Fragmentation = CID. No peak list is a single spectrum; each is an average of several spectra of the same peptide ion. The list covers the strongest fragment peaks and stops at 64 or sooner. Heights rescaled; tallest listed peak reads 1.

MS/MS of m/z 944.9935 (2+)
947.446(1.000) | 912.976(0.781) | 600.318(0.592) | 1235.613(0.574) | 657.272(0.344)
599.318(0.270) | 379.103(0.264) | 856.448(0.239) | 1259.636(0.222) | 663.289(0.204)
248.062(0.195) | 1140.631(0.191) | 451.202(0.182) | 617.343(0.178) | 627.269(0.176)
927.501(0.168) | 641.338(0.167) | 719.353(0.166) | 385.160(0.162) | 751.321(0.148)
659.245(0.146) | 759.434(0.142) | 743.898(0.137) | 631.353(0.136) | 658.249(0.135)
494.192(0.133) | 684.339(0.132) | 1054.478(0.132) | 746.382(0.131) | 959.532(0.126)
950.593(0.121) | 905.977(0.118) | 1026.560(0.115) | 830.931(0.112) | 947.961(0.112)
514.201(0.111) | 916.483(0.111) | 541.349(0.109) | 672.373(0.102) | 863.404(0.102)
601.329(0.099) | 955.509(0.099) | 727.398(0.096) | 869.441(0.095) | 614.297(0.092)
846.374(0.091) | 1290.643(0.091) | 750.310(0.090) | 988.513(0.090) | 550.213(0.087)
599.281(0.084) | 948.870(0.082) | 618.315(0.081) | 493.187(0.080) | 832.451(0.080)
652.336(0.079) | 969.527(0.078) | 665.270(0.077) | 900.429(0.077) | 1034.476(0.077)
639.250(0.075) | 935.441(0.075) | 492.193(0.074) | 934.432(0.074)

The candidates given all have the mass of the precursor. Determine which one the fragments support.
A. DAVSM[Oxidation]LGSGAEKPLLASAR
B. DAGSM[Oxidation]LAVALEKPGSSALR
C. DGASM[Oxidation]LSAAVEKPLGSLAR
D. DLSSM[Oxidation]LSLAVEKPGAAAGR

Candidate D: DLSSM[Oxidation]LSLAVEKPGAAAGR. Matched b and y fragment ions: 3 for A, 0 for B, 1 for C and 13 for D.

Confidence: 0.99
Peak labels: [(385.160, "b4-H2O"), (550.213, "b5"), (599.318, "y7"), (663.289, "b6"), (727.398, "y8"), (743.898, "y15(2+)"), (750.310, "b7"), (830.931, "y17(2+)"), (856.448, "y9"), (863.404, "b8"), (912.976, "prec-CH4SO(2+)"), (934.432, "b9"), (935.441, "b9 13C"), (955.509, "y10"), (1026.560, "y11"), (1290.643, "b12")]